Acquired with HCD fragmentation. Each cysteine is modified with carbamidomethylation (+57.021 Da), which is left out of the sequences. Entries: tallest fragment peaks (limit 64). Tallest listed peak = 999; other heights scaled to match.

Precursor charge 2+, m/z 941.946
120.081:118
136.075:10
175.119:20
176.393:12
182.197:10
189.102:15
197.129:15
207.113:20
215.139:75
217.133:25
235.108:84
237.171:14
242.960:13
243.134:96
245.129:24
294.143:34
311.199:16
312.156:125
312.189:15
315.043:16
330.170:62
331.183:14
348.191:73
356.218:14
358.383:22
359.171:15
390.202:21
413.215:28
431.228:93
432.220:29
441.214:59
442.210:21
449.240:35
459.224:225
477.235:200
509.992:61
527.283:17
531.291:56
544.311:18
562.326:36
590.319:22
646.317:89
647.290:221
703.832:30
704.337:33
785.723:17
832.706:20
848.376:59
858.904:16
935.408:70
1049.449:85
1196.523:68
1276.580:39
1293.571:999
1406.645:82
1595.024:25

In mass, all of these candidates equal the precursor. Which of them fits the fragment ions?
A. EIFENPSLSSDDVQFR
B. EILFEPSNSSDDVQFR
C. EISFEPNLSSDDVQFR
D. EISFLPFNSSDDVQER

EISFLPFNSSDDVQER, choice D.

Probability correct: 99%
Matched peaks:
imm(F)	120.081
y1	175.119
internal SF-CO	207.113
a2	215.139
internal PF-CO	217.133
internal SF	235.108
b2	243.134
internal PF	245.129
b3-H2O	312.156
b3	330.170
internal ISF	348.191
internal PFN	359.171
y3	432.220
a4	449.240
b4-H2O	459.224
b4	477.235
y4	531.291
a5	562.326
b5	590.319
y5	646.317
y11++	647.290
y12++	703.832
y12++ iso1	704.337
y7	848.376
y8	935.408
y9	1049.449
y10	1196.523
y11	1293.571
y12	1406.645